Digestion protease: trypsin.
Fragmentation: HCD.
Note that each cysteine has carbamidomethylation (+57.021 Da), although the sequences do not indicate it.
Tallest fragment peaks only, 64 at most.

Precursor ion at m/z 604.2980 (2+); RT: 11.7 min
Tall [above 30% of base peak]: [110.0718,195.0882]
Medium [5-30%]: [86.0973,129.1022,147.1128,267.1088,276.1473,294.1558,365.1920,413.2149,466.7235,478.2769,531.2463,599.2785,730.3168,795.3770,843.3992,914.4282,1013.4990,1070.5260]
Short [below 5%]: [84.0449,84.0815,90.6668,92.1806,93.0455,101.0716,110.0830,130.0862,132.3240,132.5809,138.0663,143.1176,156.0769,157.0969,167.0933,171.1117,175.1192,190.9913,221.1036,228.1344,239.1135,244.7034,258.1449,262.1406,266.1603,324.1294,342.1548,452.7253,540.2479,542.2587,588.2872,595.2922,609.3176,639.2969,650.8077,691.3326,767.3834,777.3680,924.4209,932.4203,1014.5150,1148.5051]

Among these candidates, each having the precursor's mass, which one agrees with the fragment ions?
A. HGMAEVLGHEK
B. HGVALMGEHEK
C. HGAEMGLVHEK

B, sequence HGVALMGEHEK. Matched fragment ions of the b and y series: 8 for A, 17 for B and 8 for C.

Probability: 0.99
Annotation: 84.0449 is imm. E-H2O, 84.0815 is imm. K-NH3, 86.0973 is imm. L/I, 110.0718 is imm. H, 129.1022 is y1-H2O, 130.0862 is y1-NH3, 143.1176 is VA-CO internal, 147.1128 is y1, 157.0969 is GV internal, 167.0933 is a2, 171.1117 is VA internal, 195.0882 is b2, 228.1344 is GVA internal, 239.1135 is EH-CO internal, 258.1449 is y2-H2O, 266.1603 is a3, 267.1088 is EH internal, 276.1473 is b3-H2O, 294.1558 is b3, 324.1294 is GEH internal, 365.1920 is b4, 413.2149 is y3, 466.7235 is b9(2+), 478.2769 is b5, 531.2463 is b10(2+), 542.2587 is y4, 595.2922 is prec-H2O(2+), 599.2785 is y5, 609.3176 is b6, 730.3168 is y6, 767.3834 is a8, 777.3680 is b8-H2O, 795.3770 is b8, 843.3992 is y7, 914.4282 is y8, 1013.4990 is y9, 1070.5260 is y10